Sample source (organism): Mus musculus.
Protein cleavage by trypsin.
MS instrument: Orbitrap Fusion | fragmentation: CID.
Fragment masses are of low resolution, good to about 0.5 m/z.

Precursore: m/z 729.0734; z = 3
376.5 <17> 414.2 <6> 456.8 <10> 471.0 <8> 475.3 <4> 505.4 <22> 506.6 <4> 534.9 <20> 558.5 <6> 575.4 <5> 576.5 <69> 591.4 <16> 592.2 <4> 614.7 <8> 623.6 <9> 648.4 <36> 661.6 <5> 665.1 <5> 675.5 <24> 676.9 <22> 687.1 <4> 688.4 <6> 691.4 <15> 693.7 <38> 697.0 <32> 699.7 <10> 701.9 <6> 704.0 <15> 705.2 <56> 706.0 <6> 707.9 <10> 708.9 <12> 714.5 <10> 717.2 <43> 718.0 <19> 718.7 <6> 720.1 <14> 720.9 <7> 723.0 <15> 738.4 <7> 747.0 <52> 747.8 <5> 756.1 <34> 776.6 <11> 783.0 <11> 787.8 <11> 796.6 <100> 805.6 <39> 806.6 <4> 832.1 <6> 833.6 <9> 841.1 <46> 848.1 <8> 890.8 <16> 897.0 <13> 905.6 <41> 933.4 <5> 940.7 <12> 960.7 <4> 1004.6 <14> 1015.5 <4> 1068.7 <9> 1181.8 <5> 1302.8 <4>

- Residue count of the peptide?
  Residues: 16.

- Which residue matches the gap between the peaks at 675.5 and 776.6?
  Delta = 101.1; match: threonine (T) (residue mass 101.0).

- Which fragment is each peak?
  {"y2 +EK(tmt)": 505.4, "y3 +A": 576.5, "y4 +V": 675.5, "y5 +T": 776.6, "y6 +G": 833.6, "y8 +NG": 1004.6, "y10++ +QL": 623.6, "b6": 940.7, "b6++": 471.0, "b7 +Q": 1068.7, "b7++": 534.9, "b8 +L": 1181.8, "b8++": 591.4, "b9++ +N": 648.4, "b10++ +G": 676.9, "b12++ +GT": 756.1, "b13++ +V": 805.6, "b14++ +A": 841.1, "b15++ +E": 905.6, "y3-H2O": 558.5, "b12-H2O++": 747.0, "b13-H2O++": 796.6, "b14-H2O++": 832.1}

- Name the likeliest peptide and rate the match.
  (tmt)-AHIM(ox)EIQLNGGTVAEK(tmt)
ID confidence: very strong, 99%

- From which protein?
  Large ribosomal subunit protein uL3-like (Rpl3l, E9PWZ3), residues 178 to 193.